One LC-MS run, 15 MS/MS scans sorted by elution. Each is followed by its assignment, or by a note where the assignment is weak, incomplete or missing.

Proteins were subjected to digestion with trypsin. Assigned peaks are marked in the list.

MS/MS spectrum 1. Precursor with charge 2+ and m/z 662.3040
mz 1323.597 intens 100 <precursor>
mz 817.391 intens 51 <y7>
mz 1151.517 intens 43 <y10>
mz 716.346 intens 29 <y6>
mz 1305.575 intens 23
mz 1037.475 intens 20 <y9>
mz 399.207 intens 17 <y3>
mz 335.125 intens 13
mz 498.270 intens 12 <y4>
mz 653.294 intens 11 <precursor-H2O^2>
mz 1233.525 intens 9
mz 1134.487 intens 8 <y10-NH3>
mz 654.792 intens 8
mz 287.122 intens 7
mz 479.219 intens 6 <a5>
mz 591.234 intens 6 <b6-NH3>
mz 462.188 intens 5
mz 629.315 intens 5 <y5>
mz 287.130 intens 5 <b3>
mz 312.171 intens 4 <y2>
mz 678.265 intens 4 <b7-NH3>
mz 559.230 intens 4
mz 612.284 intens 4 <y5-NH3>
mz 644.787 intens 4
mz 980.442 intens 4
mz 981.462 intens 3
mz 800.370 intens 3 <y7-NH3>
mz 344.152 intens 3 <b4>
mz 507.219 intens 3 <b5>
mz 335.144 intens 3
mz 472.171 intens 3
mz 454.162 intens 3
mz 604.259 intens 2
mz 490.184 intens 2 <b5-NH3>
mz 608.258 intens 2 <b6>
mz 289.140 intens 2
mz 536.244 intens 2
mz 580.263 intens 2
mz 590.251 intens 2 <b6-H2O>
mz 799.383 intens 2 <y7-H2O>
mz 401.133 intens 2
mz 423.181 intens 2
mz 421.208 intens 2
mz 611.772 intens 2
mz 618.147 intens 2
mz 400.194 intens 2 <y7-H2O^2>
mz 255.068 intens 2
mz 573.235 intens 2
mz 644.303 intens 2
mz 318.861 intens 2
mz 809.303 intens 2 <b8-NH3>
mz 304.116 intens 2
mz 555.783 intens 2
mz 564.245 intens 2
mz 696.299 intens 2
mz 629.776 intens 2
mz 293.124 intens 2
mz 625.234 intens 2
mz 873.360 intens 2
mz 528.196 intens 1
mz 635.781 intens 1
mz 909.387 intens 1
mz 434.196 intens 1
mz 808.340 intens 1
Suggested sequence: TANGYTSMVSHR
Posterior probability: 99%
Could also be: n/a
Formula: C54H86N18O19S

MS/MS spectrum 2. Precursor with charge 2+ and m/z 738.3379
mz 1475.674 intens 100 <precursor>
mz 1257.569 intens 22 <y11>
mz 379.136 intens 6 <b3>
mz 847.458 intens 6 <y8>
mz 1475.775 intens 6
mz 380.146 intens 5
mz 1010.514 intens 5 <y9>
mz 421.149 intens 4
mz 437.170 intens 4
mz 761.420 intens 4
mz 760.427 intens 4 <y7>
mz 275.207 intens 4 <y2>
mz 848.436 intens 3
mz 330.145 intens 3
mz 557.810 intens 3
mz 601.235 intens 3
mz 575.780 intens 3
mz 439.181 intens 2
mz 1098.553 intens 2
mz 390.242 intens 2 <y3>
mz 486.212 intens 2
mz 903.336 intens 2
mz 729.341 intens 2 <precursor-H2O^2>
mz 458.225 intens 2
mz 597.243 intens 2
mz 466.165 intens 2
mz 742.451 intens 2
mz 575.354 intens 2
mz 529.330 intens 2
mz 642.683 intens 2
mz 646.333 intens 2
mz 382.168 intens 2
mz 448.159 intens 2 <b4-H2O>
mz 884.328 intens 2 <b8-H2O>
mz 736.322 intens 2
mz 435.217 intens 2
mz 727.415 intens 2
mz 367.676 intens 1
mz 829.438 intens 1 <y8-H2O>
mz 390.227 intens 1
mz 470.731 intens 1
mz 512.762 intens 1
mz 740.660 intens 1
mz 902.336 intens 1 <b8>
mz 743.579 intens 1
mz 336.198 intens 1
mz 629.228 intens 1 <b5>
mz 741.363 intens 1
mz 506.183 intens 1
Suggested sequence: AFC(cam)SYSGEALDKK
Posterior probability: 99%
Could also be: n/a
Formula: C64H98N16O22S

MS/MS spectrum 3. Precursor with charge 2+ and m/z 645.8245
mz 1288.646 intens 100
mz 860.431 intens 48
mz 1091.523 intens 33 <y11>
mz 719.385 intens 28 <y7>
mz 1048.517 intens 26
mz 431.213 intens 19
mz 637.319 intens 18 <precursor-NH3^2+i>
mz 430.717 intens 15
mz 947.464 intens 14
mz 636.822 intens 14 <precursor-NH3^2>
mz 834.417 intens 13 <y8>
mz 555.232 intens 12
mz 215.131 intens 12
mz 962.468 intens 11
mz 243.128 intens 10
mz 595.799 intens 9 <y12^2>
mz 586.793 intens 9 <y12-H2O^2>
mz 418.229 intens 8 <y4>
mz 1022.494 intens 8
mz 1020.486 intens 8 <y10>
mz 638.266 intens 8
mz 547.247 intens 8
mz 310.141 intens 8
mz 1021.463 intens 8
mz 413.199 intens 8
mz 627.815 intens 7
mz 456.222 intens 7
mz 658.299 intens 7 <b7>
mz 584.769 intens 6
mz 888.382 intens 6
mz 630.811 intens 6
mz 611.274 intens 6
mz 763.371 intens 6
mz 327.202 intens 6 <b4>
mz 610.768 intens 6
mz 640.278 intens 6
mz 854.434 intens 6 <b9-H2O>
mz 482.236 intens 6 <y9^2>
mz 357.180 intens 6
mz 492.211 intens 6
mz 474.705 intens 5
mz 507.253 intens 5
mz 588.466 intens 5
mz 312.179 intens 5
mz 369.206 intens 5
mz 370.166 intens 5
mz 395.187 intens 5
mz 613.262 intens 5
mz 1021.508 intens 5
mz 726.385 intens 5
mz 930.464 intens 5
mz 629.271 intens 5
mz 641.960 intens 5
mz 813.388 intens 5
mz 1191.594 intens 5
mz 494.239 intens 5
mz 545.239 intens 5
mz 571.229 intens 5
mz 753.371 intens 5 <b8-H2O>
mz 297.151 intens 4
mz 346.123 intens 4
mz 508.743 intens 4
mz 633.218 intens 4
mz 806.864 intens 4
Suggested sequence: VVAGEDSITVDGK isolated at M+1
Posterior probability: 99%
Could also be: n/a
Formula: C54H92N14O22

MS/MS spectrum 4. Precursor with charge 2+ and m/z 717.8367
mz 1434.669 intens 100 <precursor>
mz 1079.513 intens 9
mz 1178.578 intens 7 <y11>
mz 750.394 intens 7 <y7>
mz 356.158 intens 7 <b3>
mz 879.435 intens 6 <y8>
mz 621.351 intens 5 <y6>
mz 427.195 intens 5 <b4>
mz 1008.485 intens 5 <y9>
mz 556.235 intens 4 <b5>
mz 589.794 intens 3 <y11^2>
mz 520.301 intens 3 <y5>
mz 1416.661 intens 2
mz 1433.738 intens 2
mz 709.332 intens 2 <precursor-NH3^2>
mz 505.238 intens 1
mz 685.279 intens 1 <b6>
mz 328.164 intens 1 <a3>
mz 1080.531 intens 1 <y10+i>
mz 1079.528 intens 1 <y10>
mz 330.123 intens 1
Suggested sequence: C(pyrocam)IVAEEETGKTSK
Posterior probability: 75%
Could also be: n/a

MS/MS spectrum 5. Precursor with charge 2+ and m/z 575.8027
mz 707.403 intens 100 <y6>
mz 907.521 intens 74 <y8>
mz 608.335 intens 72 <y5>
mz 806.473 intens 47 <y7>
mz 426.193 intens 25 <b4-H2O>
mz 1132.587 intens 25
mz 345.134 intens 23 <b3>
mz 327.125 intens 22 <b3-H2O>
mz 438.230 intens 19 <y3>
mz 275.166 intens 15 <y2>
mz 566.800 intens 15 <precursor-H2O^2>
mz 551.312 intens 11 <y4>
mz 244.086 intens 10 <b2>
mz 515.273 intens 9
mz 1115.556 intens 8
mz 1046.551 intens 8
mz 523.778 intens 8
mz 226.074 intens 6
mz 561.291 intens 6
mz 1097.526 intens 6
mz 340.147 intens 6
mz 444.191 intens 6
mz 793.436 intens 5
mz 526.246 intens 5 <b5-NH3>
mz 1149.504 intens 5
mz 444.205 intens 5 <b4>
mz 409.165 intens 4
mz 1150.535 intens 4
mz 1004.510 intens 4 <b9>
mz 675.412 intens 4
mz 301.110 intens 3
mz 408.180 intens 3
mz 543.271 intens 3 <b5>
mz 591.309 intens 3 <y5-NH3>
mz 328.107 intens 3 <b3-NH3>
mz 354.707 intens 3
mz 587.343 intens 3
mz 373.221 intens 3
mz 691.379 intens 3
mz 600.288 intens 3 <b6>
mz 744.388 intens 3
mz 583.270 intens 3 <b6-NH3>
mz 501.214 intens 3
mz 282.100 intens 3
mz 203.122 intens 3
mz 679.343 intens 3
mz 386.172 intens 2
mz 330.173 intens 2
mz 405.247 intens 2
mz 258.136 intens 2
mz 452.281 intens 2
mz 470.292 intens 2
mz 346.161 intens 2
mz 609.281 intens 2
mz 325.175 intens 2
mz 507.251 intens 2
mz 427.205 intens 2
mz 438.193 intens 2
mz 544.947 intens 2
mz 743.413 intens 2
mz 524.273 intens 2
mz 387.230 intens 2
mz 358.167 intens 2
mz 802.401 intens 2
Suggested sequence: NETVVGLYQK
Posterior probability: 99%
Could also be: n/a
Formula: C51H83N13O17

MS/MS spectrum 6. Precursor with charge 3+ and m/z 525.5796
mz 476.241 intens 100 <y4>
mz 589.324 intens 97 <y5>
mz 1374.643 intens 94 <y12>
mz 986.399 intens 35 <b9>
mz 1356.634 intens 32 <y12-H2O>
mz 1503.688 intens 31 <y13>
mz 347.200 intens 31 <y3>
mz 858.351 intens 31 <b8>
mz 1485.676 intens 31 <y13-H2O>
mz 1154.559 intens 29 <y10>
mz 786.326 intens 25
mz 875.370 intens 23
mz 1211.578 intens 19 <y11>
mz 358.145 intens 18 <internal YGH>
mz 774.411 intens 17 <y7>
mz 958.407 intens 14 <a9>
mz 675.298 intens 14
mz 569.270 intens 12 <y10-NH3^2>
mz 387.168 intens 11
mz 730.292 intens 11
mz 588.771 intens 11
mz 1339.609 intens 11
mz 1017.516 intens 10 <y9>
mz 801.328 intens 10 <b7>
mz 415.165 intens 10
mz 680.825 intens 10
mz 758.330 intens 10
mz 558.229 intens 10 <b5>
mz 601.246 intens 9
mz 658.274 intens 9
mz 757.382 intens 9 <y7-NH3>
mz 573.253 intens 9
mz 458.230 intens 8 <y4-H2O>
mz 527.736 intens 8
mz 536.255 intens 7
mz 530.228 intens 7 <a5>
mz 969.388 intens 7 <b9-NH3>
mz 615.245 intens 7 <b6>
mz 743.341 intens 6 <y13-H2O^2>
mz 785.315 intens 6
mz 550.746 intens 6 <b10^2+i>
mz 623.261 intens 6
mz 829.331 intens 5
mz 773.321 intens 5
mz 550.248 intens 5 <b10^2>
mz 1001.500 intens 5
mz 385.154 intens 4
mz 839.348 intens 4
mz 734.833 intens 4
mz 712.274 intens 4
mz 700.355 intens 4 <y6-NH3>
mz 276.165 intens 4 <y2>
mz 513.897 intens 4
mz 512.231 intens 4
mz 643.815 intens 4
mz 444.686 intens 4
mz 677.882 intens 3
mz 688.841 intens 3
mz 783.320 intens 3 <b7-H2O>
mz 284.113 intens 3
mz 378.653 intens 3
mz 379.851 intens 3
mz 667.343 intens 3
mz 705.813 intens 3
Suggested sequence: AEYGHGWGQLEATR
Posterior probability: 99%
Could also be: n/a
Formula: C69H99N21O22

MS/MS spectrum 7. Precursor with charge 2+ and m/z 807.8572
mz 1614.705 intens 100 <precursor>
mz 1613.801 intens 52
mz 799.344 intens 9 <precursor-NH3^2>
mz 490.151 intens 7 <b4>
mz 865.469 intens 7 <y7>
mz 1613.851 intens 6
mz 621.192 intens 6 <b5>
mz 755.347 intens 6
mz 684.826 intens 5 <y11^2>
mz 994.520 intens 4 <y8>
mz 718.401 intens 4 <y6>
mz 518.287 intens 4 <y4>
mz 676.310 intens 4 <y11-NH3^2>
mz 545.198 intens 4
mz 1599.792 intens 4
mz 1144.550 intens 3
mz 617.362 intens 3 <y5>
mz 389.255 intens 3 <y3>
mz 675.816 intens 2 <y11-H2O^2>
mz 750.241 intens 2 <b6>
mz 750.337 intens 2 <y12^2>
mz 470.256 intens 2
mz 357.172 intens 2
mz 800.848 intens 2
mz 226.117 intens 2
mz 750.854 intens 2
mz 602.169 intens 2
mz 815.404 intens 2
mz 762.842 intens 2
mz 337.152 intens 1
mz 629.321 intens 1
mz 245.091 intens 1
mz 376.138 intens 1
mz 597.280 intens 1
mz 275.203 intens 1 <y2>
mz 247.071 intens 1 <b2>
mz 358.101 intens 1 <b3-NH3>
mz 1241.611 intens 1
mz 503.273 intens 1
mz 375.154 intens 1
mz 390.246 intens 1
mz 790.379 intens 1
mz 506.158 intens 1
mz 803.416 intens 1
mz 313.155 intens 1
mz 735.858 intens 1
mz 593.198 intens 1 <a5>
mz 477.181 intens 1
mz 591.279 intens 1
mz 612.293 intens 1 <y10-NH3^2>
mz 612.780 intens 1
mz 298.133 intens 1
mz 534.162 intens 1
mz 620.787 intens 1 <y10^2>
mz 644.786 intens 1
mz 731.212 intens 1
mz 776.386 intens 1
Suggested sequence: DMQDMEFTVENKK
Posterior probability: 99%
Could also be: n/a
Formula: C67H107N17O25S2

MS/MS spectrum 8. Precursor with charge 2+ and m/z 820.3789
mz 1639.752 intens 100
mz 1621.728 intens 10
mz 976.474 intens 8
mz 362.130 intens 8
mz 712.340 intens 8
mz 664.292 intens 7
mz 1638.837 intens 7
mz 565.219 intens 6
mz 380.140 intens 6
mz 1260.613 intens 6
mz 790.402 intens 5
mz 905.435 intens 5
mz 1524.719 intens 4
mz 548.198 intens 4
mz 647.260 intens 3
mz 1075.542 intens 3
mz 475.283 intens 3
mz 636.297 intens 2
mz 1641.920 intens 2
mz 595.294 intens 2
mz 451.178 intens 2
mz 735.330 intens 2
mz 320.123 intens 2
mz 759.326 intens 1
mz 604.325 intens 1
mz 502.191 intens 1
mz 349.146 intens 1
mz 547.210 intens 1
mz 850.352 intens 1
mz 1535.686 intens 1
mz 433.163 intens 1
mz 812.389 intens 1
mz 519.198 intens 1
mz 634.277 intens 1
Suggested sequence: unassigned

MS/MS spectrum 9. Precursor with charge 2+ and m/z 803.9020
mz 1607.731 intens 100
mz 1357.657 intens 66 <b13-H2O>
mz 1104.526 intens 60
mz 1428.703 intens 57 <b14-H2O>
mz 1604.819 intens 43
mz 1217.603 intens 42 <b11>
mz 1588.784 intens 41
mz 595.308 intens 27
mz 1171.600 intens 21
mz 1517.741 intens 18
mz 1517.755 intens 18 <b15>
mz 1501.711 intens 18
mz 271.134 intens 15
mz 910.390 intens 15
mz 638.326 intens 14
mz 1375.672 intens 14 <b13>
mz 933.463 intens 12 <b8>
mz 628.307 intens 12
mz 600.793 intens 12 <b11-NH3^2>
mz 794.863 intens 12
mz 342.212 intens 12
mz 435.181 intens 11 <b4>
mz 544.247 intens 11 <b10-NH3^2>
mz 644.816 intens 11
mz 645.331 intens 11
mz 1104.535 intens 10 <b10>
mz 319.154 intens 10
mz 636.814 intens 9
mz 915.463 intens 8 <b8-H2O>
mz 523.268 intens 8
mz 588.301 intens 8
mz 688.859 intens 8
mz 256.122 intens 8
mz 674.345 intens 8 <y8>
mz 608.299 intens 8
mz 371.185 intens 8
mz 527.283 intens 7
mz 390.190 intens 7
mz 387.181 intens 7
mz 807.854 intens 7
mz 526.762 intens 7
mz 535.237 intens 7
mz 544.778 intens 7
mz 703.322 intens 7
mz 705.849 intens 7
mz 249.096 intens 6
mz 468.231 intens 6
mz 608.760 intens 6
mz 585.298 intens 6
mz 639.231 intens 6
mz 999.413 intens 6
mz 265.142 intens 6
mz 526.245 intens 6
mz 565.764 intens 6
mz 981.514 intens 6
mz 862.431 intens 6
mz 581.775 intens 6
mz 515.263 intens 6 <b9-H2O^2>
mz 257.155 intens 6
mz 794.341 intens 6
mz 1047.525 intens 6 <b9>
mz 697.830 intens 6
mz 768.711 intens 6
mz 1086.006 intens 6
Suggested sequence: AAEYKELQNGIASAAA
Posterior probability: 90%
Could also be: n/a
Formula: C69H111N19O25

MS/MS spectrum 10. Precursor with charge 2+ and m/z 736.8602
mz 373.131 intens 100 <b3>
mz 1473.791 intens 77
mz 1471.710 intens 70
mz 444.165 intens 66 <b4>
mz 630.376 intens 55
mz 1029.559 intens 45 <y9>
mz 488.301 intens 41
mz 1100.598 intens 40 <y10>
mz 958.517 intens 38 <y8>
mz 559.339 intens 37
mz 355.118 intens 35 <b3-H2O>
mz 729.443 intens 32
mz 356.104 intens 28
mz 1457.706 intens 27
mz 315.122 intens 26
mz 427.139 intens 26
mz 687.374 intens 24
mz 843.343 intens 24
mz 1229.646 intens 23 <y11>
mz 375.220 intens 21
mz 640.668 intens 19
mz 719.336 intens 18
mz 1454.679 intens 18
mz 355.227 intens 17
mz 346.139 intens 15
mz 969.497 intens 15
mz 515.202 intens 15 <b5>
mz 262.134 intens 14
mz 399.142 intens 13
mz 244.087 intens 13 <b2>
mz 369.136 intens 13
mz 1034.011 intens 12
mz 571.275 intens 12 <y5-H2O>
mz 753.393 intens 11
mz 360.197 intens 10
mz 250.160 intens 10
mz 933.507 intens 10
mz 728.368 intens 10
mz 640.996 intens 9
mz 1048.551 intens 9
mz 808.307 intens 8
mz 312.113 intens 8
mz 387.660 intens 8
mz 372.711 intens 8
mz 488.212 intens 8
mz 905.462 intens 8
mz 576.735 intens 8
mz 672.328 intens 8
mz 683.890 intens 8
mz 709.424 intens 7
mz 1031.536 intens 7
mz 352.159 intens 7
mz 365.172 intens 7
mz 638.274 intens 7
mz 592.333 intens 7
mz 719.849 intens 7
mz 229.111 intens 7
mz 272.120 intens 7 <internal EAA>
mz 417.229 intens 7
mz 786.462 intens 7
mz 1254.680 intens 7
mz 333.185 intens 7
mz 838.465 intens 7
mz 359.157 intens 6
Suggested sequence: (cam)-GEEAAQKLLDDAR
Posterior probability: 35%
Could also be: n/a

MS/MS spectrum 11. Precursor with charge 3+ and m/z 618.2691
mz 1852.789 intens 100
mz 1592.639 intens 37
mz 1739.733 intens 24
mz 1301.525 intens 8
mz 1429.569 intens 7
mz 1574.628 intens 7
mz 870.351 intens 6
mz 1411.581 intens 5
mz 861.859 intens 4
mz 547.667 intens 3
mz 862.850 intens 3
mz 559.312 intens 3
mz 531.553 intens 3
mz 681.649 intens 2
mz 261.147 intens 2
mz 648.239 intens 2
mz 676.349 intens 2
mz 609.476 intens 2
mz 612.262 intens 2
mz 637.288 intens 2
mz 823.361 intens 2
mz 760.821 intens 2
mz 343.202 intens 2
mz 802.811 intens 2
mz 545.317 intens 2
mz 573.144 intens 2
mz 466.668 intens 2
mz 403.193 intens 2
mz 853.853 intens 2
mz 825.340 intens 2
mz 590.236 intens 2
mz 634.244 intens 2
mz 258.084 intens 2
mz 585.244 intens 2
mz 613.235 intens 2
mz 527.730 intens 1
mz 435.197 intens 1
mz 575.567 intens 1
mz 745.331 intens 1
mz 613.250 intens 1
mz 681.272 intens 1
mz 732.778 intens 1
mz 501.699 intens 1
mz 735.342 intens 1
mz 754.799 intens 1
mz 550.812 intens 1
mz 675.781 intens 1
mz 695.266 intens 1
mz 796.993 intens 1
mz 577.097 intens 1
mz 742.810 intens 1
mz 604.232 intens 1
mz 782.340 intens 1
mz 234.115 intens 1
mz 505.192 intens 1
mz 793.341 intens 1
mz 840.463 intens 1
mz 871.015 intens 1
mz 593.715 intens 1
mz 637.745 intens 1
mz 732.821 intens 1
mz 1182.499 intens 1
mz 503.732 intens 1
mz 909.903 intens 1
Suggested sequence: no peptide assigned

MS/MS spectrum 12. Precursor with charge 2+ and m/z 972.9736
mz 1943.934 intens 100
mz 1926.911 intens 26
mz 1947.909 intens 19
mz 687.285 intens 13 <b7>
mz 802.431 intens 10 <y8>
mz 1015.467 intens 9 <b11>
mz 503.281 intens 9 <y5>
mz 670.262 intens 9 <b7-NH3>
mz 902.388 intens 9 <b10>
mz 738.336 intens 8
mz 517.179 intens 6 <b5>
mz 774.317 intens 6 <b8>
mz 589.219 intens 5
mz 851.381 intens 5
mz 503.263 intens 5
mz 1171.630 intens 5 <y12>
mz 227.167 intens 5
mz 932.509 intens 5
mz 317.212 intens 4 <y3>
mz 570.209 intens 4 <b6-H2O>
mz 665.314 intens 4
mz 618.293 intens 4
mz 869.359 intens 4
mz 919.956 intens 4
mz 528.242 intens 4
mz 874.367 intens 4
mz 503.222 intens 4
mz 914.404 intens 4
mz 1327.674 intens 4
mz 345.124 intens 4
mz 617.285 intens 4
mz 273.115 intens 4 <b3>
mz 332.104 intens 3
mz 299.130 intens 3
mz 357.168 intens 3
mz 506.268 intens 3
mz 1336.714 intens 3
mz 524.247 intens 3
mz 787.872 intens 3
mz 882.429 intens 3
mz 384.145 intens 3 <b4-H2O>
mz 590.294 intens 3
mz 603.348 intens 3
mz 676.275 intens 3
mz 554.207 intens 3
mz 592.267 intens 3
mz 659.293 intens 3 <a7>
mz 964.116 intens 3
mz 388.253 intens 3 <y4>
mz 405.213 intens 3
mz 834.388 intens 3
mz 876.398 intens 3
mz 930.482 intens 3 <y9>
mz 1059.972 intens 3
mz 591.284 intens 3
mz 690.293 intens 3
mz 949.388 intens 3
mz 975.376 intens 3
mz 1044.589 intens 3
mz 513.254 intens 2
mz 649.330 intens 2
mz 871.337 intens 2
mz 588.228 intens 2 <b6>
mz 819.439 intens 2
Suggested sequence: ANSEDAVSGALQEAVDAGIK
Posterior probability: 99%
Could also be: n/a
Formula: C80H133N23O33

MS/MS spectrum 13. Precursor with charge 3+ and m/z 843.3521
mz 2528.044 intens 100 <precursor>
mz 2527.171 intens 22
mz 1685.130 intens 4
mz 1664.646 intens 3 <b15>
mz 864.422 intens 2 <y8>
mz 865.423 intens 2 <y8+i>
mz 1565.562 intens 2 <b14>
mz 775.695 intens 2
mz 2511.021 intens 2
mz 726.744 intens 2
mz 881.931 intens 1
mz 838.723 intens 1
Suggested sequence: AASNESFGYNEDEIVSSDIVGMR and a calcium ion in place of two protons (+37.947 Da), position not fixed by the fragments
Posterior probability: 40%
Could also be: n/a

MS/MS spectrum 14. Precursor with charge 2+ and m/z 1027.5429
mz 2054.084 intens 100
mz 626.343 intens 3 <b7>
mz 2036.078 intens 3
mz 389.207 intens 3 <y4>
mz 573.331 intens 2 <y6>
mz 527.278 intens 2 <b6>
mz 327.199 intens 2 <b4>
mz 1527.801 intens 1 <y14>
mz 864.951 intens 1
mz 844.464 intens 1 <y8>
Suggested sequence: AAALAEVNELLDRDLAGNAK
Posterior probability: 90%
Could also be: n/a
Formula: C87H148N26O31

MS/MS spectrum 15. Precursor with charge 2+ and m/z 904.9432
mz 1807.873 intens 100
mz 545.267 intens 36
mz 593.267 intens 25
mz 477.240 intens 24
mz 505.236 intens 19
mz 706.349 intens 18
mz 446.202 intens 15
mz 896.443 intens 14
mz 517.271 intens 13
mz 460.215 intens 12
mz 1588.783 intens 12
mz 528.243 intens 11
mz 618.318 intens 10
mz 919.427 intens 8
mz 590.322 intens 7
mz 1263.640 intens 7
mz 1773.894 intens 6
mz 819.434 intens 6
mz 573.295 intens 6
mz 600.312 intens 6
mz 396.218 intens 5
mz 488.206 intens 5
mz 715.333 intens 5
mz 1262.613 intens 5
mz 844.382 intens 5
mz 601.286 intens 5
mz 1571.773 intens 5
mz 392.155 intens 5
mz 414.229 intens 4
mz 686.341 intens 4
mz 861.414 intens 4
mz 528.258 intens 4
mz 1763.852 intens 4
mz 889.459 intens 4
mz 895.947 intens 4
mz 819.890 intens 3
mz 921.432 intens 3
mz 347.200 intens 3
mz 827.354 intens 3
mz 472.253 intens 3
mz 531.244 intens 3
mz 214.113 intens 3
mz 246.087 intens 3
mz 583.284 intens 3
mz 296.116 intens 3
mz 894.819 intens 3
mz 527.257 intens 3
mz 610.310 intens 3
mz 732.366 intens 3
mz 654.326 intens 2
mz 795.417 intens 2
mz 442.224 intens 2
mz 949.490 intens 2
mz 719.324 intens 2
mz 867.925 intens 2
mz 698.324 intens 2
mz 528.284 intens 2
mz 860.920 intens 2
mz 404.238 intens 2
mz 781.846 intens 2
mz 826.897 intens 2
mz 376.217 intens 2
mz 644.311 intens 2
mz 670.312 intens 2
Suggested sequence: no peptide assigned